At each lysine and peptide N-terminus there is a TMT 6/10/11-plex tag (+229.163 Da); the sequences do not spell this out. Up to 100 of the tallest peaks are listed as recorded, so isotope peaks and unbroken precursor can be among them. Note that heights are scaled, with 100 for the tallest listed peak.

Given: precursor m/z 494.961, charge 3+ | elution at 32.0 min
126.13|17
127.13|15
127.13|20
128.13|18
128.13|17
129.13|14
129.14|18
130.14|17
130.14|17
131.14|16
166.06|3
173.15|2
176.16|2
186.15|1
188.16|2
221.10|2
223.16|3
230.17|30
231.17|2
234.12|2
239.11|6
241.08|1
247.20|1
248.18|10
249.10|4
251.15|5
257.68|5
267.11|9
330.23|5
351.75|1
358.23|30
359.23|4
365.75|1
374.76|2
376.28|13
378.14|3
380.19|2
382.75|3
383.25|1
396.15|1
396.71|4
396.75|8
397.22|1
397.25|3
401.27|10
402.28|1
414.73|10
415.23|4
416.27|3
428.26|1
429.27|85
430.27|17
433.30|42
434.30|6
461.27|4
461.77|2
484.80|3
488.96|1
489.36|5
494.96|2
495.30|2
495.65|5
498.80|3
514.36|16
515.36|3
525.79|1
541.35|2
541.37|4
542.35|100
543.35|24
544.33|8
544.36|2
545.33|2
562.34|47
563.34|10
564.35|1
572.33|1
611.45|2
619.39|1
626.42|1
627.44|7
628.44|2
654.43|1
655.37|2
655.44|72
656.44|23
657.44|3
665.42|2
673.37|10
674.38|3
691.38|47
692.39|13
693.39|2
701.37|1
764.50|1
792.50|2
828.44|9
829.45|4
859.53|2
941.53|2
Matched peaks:
376.28 y1 +K
433.30 y2 +G
562.34 y3 +E
691.38 y4 +E
828.44 y5 +H
414.73 y5++
941.53 y6 +L
358.23 b1 +Q
429.27 b2 +A
542.35 b3 +I
655.44 b4 +L
792.50 b5 +H
396.75 b5++
461.27 b6++ +E
525.79 b7++ +E
416.27 y2-NH3
544.33 y3-H2O
673.37 y4-H2O
330.23 a1
401.27 a2
514.36 a3
627.44 a4
764.50 a5
488.96 prec-H2O+++
494.96 prec+++
223.16 int(LH-CO)
239.11 int(HE-CO)
249.10 int(HE-H2O)
251.15 int(LH)
267.11 int(HE)
378.14 int(HEE-H2O)
380.19 int(LHE)
396.15 int(HEE)
230.17 whole tag
126.13 reporter ion
127.13 reporter ion
127.13 reporter ion
128.13 reporter ion
128.13 reporter ion
129.13 reporter ion
129.14 reporter ion
130.14 reporter ion
130.14 reporter ion
131.14 reporter ion
231.17 whole tag 13C
359.23 b1 13C
397.25 b5++ 13C
402.28 a2 13C
415.23 y5++ 13C
430.27 b2 13C
434.30 y2 13C
461.77 b6++ 13C
495.30 prec+++ 13C
515.36 a3 13C
543.35 b3 13C
544.36 b3 13C2
545.33 y3-H2O 13C
563.34 y3 13C
564.35 y3 13C2
628.44 a4 13C
656.44 b4 13C
657.44 b4 13C2
674.38 y4-H2O 13C
692.39 y4 13C
693.39 y4 13C2
829.45 y5 13C
Best match: QAILHEEGK, 0.99
Modifications: only the fixed ones; Formula: C60[13C]8H113N15[15N]2O19; Protein: Ryanodine receptor (RyR, Q24498); Residues: 376-384; Neutral mass: 1481.861 Da

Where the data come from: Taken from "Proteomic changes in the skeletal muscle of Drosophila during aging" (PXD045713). The biological material was derived from Drosophila melanogaster. Sample conditions: run type: fraction series; strain: w1118; material: thorax (skeletal muscle), male; mixed conditions: age 1 week and 8 weeks; fraction: 13. Proteolysis was carried out with trypsin. For these measurements the instrument was Orbitrap Fusion and fragmentation was done by HCD.